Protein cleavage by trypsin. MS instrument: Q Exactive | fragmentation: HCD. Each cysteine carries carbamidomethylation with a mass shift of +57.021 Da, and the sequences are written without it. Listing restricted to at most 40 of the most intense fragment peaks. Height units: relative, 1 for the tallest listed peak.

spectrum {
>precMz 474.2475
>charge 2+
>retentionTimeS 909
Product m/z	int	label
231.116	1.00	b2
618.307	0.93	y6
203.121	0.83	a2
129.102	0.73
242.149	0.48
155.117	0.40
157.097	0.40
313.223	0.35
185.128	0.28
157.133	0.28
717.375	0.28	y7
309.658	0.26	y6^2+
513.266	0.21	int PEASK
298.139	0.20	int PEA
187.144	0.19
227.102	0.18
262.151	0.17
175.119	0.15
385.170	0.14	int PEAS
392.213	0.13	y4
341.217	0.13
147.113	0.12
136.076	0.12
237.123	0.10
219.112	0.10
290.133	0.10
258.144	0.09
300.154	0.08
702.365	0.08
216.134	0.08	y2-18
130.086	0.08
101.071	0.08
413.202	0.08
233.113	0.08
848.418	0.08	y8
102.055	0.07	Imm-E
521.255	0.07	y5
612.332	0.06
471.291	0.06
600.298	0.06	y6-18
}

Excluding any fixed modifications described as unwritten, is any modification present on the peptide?
None to report.

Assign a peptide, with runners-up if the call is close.
* VMVPEASKS (confident)

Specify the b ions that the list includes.
b2.